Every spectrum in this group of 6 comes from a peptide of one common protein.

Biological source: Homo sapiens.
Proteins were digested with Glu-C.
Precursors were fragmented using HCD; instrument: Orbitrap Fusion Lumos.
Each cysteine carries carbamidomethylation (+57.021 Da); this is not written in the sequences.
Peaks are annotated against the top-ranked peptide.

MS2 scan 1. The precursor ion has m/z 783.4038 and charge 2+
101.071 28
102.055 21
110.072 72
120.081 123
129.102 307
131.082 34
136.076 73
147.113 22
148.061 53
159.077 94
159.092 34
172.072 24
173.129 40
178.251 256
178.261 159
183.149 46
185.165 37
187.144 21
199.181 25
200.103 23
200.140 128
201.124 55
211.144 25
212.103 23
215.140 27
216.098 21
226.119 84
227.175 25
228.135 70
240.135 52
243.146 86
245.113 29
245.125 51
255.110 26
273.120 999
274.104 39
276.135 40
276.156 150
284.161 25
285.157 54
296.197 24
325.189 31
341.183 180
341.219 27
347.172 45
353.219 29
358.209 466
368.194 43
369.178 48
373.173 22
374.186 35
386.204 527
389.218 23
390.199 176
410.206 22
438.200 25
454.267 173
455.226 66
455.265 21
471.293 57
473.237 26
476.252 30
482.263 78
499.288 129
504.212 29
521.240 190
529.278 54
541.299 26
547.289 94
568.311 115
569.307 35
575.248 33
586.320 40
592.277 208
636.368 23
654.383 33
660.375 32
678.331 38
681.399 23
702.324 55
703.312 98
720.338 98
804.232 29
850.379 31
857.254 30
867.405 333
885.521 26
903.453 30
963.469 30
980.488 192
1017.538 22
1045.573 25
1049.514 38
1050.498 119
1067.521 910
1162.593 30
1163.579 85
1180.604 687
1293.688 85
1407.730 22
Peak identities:
101.071  Imm-Q
102.055  Imm-E
120.081  Imm-F
131.082  a2
148.061  y1
159.077  b2
172.072  int. GN
173.129  int. IS-CO
199.181  int. II-CO
200.103  int. QA
200.140  int. NI-CO
201.124  int. IS
227.175  int. II
228.135  int. NI
243.146  int. NK
245.125  a3
255.110  b3-H2O
273.120  b3
276.135  int. FQ
276.156  y2
285.157  int. GNI
341.219  int. NII
347.172  int. FQA
358.209  a4
368.194  b4-H2O
369.178  b4-NH3
373.173  y3-NH3
374.186  int. MNK
386.204  b4
389.218  int. LFQ
390.199  y3
471.293  a5
476.252  int. SLFQ
482.263  b5-NH3
499.288  b5
504.212  y4-NH3
521.240  y4
568.311  b6-H2O
575.248  y5-NH3
586.320  b6
592.277  y5
681.399  b7-H2O
702.324  y6-H2O
703.312  y6-NH3
720.338  y6
850.379  y7-NH3
867.405  y7
963.469  y8-NH3
980.488  y8
1045.573  b10
1049.514  y9-H2O
1050.498  y9-NH3
1067.521  y9
1162.593  y10-H2O
1163.579  y10-NH3
1180.604  y10
1293.688  y11
1407.730  y12
Potential peptides:
1) TGNIISLFQAMNKE: 99%

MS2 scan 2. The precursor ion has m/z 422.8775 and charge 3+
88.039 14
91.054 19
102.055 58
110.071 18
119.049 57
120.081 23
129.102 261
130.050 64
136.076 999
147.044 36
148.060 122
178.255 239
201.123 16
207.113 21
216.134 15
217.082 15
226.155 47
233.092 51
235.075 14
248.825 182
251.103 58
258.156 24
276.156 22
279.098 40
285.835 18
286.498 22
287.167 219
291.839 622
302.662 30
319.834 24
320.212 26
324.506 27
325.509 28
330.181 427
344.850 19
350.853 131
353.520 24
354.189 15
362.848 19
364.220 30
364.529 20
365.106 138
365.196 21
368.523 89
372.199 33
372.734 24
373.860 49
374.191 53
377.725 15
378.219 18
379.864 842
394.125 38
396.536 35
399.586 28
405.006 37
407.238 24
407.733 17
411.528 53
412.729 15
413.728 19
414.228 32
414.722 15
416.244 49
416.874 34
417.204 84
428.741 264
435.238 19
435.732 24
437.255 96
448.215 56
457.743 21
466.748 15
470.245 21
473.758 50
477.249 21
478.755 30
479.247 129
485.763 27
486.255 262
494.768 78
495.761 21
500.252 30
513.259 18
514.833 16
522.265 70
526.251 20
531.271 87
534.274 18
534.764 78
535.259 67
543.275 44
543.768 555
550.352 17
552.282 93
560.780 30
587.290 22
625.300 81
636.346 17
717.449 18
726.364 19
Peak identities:
88.039  Imm-D
102.055  Imm-E
130.050  y1-H2O
136.076  Imm-Y
148.060  y1
217.082  y2-H2O
251.103  a2
279.098  b2
291.839  y7³⁺
302.662  y5²⁺
330.181  y8³⁺
368.523  y9³⁺
372.199  y6-NH3²⁺
394.125  b3
416.874  precursor-H2O³⁺
417.204  precursor-NH3³⁺
428.741  y7-NH3²⁺
437.255  y7²⁺
448.215  y4
485.763  y8-H2O²⁺
486.255  y8-NH3²⁺
494.768  y8²⁺
543.275  y9-H2O²⁺
543.768  y9-NH3²⁺
552.282  y9²⁺
587.290  y5-NH3
Potential peptides:
1) YDDLRRGRSE: 99%

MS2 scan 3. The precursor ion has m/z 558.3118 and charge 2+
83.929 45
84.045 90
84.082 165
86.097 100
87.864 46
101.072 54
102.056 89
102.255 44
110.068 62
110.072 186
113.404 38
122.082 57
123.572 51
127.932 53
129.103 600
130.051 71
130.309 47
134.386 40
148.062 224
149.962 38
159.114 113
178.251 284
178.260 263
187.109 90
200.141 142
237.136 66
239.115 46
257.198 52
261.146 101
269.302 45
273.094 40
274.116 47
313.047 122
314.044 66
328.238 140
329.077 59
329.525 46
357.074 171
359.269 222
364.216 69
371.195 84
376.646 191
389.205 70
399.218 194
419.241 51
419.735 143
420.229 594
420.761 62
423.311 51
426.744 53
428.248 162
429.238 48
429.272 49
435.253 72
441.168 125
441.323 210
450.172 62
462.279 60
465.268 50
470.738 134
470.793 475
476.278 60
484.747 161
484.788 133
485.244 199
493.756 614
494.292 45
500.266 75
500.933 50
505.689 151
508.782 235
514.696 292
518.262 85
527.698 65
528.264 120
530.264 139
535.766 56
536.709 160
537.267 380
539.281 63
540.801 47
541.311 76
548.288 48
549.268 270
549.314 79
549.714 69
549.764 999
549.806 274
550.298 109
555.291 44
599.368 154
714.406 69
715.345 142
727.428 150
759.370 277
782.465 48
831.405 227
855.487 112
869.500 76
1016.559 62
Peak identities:
84.045  Imm-E-H2O
84.082  Imm-K-NH3
86.097  Imm-L/I
101.072  Imm-Q
102.056  Imm-E
130.051  y1-H2O
148.062  y1
159.114  a2
187.109  b2
261.146  y2
364.216  b6²⁺
371.195  y3-H2O
389.205  y3
419.241  b7-H2O²⁺
419.735  b7-NH3²⁺
428.248  b7²⁺
465.268  y7²⁺
476.278  b8-NH3²⁺
484.788  b8²⁺
500.266  y8-NH3²⁺
508.782  y8²⁺
549.314  precursor-H2O²⁺
549.806  precursor-NH3²⁺
599.368  b5
727.428  b6
855.487  b7
1016.559  y8
Potential peptides:
1) VSQRKQQLE: 99%

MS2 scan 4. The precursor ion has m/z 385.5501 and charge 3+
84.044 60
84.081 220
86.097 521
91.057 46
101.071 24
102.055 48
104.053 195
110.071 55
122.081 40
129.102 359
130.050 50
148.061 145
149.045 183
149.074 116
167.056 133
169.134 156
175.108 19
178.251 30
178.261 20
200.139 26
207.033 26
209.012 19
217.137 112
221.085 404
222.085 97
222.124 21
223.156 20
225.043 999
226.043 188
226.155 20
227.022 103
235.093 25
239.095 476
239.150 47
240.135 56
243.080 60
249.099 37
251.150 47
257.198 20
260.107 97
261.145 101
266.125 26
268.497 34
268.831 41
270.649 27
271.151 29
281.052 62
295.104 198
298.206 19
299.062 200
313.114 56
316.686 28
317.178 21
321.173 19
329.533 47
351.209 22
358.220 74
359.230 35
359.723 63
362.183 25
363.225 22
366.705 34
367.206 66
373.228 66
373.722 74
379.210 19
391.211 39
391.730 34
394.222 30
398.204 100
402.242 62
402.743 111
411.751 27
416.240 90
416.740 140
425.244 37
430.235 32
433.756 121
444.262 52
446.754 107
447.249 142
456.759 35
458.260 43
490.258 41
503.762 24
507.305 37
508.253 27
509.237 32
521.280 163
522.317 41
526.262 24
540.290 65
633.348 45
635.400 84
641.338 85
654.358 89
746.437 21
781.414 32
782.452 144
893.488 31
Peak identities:
84.044  Imm-E-H2O
84.081  Imm-K-NH3
86.097  Imm-L/I
101.071  Imm-Q
102.055  Imm-E
104.053  Imm-M
110.071  Imm-H
130.050  y1-H2O
148.061  y1
217.137  a2
261.145  y2
379.210  int. QHL
391.730  y6²⁺
394.222  int. KQH
398.204  y3
446.754  y7-H2O²⁺
447.249  y7-NH3²⁺
507.305  int. KQHL
508.253  y4-H2O
509.237  y4-NH3
521.280  y8²⁺
522.317  int. KKQH
526.262  y4
654.358  y5
782.452  y6
893.488  y7-NH3
Potential peptides:
1) IMQKKQHLE: 99%

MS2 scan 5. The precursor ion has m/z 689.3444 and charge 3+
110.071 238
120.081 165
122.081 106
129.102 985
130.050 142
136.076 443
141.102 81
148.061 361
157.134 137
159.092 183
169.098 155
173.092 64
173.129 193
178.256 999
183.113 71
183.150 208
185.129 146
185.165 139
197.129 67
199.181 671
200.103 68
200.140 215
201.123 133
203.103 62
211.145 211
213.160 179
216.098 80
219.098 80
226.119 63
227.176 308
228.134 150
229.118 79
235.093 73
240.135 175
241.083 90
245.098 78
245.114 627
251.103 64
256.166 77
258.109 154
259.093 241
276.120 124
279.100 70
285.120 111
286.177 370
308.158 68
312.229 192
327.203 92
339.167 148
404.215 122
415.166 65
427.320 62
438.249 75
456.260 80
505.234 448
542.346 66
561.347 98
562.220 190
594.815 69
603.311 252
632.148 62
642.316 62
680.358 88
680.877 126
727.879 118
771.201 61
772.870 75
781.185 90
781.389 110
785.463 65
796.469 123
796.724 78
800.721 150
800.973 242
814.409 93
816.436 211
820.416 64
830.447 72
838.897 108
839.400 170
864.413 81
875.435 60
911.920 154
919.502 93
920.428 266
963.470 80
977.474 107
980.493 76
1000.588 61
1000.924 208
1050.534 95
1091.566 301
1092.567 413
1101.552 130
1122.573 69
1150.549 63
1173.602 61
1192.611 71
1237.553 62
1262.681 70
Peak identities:
130.050  y1-H2O
136.076  Imm-Y
148.061  y1
159.092  Imm-W
199.181  a2
227.176  b2
258.109  y2-H2O
259.093  y2-NH3
276.120  y2
404.215  y3
456.260  int. AQKQ
603.311  y5
772.870  y13-NH3²⁺
781.389  y13²⁺
830.447  y7
838.897  y14²⁺
839.400  y14²⁺+i
911.920  y15-NH3²⁺
920.428  y15²⁺
Potential peptides:
1) LLYDWSDKNTNIAQKQE: 99%

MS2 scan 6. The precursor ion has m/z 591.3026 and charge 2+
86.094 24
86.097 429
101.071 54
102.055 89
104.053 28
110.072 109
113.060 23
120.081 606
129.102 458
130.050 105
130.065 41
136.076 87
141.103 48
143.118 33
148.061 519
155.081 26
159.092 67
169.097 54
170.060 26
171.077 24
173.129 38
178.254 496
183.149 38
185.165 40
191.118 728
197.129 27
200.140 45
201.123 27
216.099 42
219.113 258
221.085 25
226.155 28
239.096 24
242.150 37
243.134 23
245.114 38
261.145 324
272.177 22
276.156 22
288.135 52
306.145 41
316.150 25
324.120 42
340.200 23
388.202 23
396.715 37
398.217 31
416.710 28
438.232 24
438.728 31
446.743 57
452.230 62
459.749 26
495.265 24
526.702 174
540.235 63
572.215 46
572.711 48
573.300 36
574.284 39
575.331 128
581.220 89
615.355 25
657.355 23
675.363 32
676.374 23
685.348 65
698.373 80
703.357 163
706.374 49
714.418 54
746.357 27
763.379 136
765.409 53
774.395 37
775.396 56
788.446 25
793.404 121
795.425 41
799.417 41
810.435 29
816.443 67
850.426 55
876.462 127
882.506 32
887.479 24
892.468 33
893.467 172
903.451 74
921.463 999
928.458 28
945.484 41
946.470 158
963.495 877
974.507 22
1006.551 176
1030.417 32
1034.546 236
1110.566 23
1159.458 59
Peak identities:
86.097  Imm-L/I
101.071  Imm-Q
102.055  Imm-E
104.053  Imm-M
120.081  Imm-F
130.050  y1-H2O
148.061  y1
173.129  int. SI-CO
191.118  a2
201.123  int. SI
216.099  int. SQ
219.113  b2
242.150  int. QL
243.134  y2-H2O
261.145  y2
288.135  b3-H2O
306.145  b3
388.202  b7-H2O²⁺
452.230  b8-H2O²⁺
575.331  b5
706.374  b6
746.357  y6-NH3
763.379  y6
765.409  a7
775.396  b7-H2O
793.404  b7
876.462  y7
893.467  a8
903.451  b8-H2O
921.463  b8
945.484  y8-H2O
946.470  y8-NH3
963.495  y8
1006.551  a9
1034.546  b9
1110.566  y9
Potential peptides:
1) AFSIRMSQLE: 99%

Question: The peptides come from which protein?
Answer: Desmoplakin (DSP, P15924).